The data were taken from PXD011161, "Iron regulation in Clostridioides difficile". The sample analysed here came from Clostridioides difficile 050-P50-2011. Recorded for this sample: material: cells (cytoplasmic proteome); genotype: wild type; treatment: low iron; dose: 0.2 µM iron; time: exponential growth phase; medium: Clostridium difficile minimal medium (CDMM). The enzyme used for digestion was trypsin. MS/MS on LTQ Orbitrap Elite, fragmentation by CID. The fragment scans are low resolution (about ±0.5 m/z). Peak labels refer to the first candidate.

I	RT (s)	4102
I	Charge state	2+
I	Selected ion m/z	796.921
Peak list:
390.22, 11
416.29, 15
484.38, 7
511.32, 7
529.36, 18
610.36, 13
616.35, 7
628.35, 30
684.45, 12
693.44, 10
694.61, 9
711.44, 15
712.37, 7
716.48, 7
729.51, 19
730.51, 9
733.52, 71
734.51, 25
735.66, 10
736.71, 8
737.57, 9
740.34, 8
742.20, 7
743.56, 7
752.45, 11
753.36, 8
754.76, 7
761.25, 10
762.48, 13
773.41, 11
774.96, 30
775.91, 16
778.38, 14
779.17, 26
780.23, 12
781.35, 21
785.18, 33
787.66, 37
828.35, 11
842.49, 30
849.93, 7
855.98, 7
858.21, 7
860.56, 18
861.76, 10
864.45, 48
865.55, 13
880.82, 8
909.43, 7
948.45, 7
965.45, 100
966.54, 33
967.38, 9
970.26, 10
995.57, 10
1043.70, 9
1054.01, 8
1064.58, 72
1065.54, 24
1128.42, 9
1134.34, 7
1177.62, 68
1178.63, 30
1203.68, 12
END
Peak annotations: [(390.22, "y3"), (733.52, "y6"), (864.45, "y7"), (965.45, "y8"), (1064.58, "y9"), (1177.62, "y10"), (416.29, "b5"), (529.36, "b6"), (628.35, "b7"), (729.51, "b8"), (860.56, "b9"), (1203.68, "b12"), (716.48, "y6-NH3"), (948.45, "y8-NH3"), (511.32, "b6-H2O"), (610.36, "b7-H2O"), (711.44, "b8-H2O"), (842.49, "b9-H2O"), (787.66, "precursor-H2O^2+"), (712.37, "b8-H2O M+1"), (730.51, "b8 M+1"), (734.51, "y6 M+1"), (861.76, "b9 M+1"), (865.55, "y7 M+1"), (966.54, "y8 M+1"), (1065.54, "y9 M+1"), (1178.63, "y10 M+1")]
Suggested sequence: TSGGIIVTMPFVNEK (0.90)
Modified residues: none
Chemical formula: C71H117N17O22S
Intensity explained: 64%
Backbone bonds with an ion: 6 of 14
Observed mass: 1591.827 Da
Residues the ladder does not order: T1-I5, P10-V12, N13-K15